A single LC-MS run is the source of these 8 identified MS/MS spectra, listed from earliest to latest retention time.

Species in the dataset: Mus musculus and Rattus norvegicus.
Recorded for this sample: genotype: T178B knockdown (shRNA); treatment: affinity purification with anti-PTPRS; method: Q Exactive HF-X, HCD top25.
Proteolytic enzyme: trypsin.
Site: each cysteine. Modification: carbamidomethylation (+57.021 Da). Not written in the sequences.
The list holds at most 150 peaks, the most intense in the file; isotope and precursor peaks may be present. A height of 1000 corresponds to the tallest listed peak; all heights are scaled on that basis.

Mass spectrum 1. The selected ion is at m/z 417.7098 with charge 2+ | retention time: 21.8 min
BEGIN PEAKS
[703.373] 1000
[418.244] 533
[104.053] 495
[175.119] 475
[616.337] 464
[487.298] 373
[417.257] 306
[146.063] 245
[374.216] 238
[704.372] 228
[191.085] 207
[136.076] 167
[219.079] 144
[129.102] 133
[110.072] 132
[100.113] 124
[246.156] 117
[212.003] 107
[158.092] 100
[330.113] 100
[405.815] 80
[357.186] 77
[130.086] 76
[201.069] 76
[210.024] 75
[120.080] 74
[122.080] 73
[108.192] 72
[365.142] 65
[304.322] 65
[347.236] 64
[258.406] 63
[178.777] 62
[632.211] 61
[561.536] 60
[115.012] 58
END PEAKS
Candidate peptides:
1) MSEIQAR (99%)
Backbone bonds with an ion: 6 of 6 | Neutral mass: 833.405 Da
Identified fragments: y6 (703.373), immonium M (104.053), y1 (175.119), y5 (616.337), y4 (487.298), y3 (374.216), y6 M+1 (704.372), a2 (191.085), b2 (219.079), y2 (246.156), y1-NH3 (158.092), b3-H2O (330.113), y3-NH3 (357.186), b2-H2O (201.069)

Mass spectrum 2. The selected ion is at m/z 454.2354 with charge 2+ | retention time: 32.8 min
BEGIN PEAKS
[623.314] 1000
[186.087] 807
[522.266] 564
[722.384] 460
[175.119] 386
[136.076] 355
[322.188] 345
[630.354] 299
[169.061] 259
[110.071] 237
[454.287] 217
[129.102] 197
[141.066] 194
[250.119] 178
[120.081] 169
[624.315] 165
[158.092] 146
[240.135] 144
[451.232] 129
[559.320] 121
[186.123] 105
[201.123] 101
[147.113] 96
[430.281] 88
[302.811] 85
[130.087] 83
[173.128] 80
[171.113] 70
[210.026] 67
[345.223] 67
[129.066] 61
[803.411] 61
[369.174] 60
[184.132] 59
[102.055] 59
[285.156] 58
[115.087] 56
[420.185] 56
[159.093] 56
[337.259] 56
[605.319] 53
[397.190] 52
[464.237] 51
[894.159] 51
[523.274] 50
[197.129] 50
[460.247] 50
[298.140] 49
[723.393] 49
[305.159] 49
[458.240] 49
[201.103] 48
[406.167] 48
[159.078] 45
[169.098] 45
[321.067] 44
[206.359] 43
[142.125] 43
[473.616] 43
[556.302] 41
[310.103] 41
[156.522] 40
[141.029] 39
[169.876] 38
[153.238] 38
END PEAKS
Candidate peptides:
1) ANVTAEFR (99%)
Backbone bonds with an ion: 6 of 7 | Neutral mass: 906.456 Da
Identified fragments: y5 (623.314), b2 (186.087), y4 (522.266), y6 (722.384), y1 (175.119), y2 (322.188), b2-NH3 (169.061), immonium F (120.081), y5 M+1 (624.315), a2 (158.092), y3 (451.232), int. VT (201.123), int. VT-CO (173.128), b4-NH3 (369.174), immonium E (102.055), b3 (285.156), y4 M+1 (523.274), y6 M+1 (723.393), y2-NH3 (305.159)

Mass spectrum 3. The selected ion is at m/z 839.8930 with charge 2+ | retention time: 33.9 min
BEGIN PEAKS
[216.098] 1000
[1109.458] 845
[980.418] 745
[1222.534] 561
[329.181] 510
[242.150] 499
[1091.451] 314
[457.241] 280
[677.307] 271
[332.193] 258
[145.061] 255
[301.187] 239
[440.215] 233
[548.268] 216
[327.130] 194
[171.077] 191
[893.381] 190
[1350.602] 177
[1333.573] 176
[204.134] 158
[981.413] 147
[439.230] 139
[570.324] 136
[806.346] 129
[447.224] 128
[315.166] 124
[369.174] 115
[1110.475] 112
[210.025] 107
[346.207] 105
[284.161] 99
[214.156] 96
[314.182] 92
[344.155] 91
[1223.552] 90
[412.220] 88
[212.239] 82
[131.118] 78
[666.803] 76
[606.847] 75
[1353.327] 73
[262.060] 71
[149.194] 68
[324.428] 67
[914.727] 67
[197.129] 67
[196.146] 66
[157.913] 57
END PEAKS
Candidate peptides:
1) SGALQIESSEETDQGK (99%)
Backbone bonds with an ion: 13 of 15 | Neutral mass: 1677.771 Da
Identified fragments: b3 (216.098), y10 (1109.458), y9 (980.418), y11 (1222.534), b4 (329.181), int. LQ (242.150), y10-H2O (1091.451), b5 (457.241), y6 (677.307), y3 (332.193), b2 (145.061), a4 (301.187), b5-NH3 (440.215), y5 (548.268), y8 (893.381), y12 (1350.602), y12-NH3 (1333.573), y2 (204.134), y9 M+1 (981.413), b5-H2O (439.230), b6 (570.324), y7 (806.346), y4 (447.224), y3-NH3 (315.166), int. LQ-CO (214.156), y3-H2O (314.182), y12-H2O++ (666.803)

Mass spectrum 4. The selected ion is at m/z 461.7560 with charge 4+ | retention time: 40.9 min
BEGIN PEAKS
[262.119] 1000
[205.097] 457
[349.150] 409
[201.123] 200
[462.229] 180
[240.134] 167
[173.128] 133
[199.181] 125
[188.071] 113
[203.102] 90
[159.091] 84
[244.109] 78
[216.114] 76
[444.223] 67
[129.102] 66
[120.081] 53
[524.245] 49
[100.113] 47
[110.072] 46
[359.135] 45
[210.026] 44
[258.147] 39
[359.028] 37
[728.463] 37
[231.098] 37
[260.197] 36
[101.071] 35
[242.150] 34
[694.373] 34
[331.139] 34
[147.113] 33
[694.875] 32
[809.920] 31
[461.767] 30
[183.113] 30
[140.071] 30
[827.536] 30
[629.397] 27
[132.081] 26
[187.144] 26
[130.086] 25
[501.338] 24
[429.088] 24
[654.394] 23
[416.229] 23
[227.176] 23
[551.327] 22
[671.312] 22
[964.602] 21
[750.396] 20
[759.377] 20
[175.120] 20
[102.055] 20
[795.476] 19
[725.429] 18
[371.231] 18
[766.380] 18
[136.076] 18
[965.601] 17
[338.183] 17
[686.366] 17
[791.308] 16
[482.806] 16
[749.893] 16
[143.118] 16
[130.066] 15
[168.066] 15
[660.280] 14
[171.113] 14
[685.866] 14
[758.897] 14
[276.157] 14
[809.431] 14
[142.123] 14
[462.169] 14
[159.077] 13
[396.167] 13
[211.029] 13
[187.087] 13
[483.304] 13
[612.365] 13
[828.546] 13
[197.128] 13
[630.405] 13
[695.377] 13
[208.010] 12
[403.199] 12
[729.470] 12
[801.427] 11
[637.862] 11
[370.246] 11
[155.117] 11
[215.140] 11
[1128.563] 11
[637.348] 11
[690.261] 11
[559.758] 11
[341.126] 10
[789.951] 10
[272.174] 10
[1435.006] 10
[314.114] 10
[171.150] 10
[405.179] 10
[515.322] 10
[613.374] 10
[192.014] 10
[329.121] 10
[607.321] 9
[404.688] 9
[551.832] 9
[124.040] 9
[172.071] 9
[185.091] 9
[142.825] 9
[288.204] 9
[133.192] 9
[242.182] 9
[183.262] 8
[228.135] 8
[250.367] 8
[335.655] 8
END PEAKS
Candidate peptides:
1) IITENGDHHVVQLQLK (90%)
Backbone bonds with an ion: 12 of 15 | Neutral mass: 1842.995 Da
Identified fragments: a2 (199.181), y1-H2O (129.102), immonium H (110.072), y6 (728.463), y2 (260.197), immonium Q (101.071), y12++ (694.373), y1 (147.113), y12++ M+1 (694.875), y7 (827.536), y5 (629.397), y1-NH3 (130.086), y4 (501.338), b2 (227.176), y9++ (551.327), y8 (964.602), y13-NH3++ (750.396), immonium E (102.055), y3-NH3 (371.231), y8 M+1 (965.601), y12-NH3++ M+1 (686.366), y8++ (482.806), y13-H2O++ (749.893), y12-NH3++ (685.866), y13++ (758.897), y14++ (809.431), y8++ M+1 (483.304), y5-NH3 (612.365), y7 M+1 (828.546), y5 M+1 (630.405), y12++ M+2 (695.377), y6 M+1 (729.470), y3-H2O (370.246), y11++ (637.348), y5-NH3 M+1 (613.374), y9++ M+1 (551.832)

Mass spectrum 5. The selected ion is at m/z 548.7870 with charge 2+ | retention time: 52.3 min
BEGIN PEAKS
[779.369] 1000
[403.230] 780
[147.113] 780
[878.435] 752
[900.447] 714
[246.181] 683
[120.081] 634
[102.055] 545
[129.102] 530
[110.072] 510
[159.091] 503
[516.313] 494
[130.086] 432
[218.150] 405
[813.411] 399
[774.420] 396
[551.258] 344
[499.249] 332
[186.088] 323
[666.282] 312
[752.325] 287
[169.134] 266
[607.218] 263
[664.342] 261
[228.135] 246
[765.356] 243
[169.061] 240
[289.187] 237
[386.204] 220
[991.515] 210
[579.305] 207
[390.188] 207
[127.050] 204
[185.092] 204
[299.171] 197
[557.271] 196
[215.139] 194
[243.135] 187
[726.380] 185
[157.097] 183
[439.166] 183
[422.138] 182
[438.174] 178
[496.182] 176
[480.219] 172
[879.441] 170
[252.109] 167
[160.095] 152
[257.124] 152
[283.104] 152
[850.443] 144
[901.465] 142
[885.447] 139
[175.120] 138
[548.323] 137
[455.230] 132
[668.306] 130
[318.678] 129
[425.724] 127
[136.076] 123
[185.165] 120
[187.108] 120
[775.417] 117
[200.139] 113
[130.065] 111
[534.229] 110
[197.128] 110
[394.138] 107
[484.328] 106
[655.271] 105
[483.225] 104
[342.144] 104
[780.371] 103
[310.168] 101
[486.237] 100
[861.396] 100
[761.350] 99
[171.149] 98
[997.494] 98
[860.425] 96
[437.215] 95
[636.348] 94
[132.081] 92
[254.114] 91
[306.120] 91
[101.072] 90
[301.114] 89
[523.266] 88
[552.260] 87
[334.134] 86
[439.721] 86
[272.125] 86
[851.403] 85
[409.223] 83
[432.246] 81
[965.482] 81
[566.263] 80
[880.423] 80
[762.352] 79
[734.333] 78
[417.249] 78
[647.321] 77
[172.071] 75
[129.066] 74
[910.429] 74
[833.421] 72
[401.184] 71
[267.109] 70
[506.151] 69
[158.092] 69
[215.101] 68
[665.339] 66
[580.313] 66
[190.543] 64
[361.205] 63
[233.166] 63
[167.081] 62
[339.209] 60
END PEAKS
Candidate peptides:
1) VPSSFFADVK (99%)
Backbone bonds with an ion: 9 of 9 | Taxon: Rattus norvegicus | Neutral mass: 1095.559 Da
Identified fragments: y1 (147.113), y8 (900.447), y2 (246.181), immonium F (120.081), y1-H2O (129.102), y1-NH3 (130.086), y7 (813.411), y9++ (499.249), a2 (169.134), y5 (579.305), y6 (726.380), b2 (197.128), y9 (997.494), int. PSS-H2O (254.114), int. PSS (272.125), b8 (851.403), y4 (432.246), int. PSSFF (566.263), b6-H2O (647.321), y5 M+1 (580.313), y3 (361.205)

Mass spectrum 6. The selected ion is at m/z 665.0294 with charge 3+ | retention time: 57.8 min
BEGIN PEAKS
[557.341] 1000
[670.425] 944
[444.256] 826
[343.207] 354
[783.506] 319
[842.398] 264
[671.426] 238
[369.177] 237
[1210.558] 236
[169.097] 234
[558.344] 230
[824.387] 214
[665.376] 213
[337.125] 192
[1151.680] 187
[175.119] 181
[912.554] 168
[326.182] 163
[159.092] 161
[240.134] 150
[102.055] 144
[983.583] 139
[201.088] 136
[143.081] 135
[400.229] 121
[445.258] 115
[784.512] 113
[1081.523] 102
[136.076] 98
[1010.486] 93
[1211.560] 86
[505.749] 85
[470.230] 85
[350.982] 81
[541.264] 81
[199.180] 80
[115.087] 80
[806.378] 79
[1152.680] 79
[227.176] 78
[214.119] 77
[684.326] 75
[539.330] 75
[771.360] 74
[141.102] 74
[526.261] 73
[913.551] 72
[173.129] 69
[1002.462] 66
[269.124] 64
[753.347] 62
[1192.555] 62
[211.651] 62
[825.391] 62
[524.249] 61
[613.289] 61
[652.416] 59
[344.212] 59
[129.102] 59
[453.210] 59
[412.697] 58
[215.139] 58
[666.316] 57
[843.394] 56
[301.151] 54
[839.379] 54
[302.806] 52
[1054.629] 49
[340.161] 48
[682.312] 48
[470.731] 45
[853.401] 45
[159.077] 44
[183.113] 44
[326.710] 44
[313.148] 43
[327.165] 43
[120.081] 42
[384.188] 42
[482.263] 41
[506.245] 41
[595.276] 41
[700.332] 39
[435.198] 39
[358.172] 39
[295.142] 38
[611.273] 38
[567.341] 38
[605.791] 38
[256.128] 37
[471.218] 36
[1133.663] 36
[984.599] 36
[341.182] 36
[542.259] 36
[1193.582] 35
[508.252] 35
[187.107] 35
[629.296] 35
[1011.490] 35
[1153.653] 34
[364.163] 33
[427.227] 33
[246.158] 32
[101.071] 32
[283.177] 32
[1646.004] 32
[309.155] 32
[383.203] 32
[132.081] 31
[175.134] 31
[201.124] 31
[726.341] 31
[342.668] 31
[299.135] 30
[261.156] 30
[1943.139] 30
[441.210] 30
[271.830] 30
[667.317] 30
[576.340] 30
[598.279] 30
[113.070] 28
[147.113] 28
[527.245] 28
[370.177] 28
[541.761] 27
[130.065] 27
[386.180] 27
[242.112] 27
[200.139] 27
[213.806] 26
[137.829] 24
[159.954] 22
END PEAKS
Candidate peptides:
1) AAASGPASASAPAAEILLTPAR (99%)
Backbone bonds with an ion: 19 of 21 | Neutral mass: 1992.066 Da
Identified fragments: y5 (557.341), y6 (670.425), y4 (444.256), y3 (343.207), y7 (783.506), b11 (842.398), y6 M+1 (671.426), int. PAAE (369.177), b15 (1210.558), int. PA (169.097), y5 M+1 (558.344), b11-H2O (824.387), y11 (1151.680), y1 (175.119), y8 (912.554), y3-NH3 (326.182), int. APA (240.134), immonium E (102.055), y9 (983.583), int. AE (201.088), b2 (143.081), y4 M+1 (445.258), y7 M+1 (784.512), b14 (1081.523), b13 (1010.486), b15 M+1 (1211.560), int. IL-CO (199.180), a2 (115.087), y11 M+1 (1152.680), int. IL (227.176), b3 (214.119), b9 (684.326), y5-H2O (539.330), b10 (771.360), int. PA-CO (141.102), b7 (526.261), y8 M+1 (913.551), b10-H2O (753.347), b15-H2O (1192.555), b11-H2O M+1 (825.391), b8 (613.289), y6-H2O (652.416), y3 M+1 (344.212), int. LT (215.139), b11 M+1 (843.394), b4 (301.151), y10 (1054.629), b5-H2O (340.161), int. AS (159.077), y6-H2O++ (326.710), int. ASGP (313.148), int. PASA (327.165), int. PAAEI (482.263), b8-H2O (595.276), b5 (358.172), y11-H2O++ (567.341), int. PAS (256.128), y11-H2O (1133.663), b7-H2O (508.252), b13 M+1 (1011.490), y4-NH3 (427.227), y2 (246.158), y11++ (576.340), int. PAAE M+1 (370.177), int. SGP (242.112)

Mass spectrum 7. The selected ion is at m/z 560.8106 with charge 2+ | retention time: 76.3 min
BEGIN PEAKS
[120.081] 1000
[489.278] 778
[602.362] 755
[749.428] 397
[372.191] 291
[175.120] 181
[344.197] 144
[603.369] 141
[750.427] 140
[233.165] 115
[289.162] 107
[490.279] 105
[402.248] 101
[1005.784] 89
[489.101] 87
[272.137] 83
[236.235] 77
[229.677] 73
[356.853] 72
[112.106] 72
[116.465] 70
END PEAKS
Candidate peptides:
1) (pyro)-QFLFLSINR (99%)
Backbone bonds with an ion: 6 of 8 | Neutral mass: 1119.607 Da
Identified fragments: immonium F (120.081), y4 (489.278), y5 (602.362), y6 (749.428), b3 (372.191), y1 (175.120), a3 (344.197), y5 M+1 (603.369), y6 M+1 (750.427), y2 (289.162), y4 M+1 (490.279), y3 (402.248), y2-NH3 (272.137)

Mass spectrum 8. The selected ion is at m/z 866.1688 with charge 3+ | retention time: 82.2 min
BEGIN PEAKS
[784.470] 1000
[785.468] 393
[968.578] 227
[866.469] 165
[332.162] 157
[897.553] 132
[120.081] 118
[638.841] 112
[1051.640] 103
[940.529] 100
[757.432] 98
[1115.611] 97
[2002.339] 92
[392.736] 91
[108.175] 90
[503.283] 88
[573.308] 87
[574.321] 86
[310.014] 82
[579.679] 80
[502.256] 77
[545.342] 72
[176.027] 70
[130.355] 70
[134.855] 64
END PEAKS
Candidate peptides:
1) VAPYALQLSLAILQM(ox)ALPLASLAGR (90%)
Backbone bonds with an ion: 7 of 24 | Taxon: Rattus norvegicus | Neutral mass: 2595.485 Da
Identified fragments: y8 (784.470), y8 M+1 (785.468), y10 (968.578), int. M(ox)AL (332.162), y9 (897.553), y11 (1115.611), y8++ (392.736), y5 (503.283), y6 (574.321), b5 (502.256)